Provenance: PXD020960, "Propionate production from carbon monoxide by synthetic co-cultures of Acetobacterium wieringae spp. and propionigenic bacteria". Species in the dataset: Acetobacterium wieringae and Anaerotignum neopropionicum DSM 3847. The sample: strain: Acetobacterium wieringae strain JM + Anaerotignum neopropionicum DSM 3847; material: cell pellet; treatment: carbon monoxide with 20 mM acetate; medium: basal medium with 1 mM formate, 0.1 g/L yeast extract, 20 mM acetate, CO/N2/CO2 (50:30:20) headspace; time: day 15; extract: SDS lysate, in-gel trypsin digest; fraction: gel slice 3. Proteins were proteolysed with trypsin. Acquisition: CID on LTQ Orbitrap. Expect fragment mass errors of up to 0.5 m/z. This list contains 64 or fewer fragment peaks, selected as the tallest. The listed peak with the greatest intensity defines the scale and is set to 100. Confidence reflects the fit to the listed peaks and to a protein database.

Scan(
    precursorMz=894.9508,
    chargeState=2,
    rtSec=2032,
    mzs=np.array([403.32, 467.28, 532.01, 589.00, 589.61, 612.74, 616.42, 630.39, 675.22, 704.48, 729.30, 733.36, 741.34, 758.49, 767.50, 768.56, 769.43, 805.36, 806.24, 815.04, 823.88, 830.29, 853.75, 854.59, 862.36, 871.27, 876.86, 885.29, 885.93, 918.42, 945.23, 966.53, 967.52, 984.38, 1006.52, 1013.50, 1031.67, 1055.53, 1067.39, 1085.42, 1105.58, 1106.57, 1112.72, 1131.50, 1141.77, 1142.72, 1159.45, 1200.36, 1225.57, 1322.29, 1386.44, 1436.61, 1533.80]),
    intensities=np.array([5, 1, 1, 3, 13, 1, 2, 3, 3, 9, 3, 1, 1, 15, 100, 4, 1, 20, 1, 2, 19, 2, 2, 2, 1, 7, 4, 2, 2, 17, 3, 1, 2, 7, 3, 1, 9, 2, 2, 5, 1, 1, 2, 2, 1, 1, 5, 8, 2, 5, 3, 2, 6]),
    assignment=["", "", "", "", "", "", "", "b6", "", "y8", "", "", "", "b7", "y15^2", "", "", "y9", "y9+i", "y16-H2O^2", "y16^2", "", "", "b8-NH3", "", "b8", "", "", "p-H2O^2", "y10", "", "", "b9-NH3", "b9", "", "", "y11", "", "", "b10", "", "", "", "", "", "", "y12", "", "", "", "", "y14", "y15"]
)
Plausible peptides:
1. AALPNYQILTDGEGGGGR [99%]
Mods: none
Molecular formula: C76H121N23O27
Monoisotopic mass: 1787.8802 Da
Bonds covered: 8 of 17
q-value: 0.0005
Source protein: Ubiquinone/menaquinone biosynthesis C-methyltransferase UbiE (ubiE_4, A0A136WB66)
Neutral mass: 1787.887 Da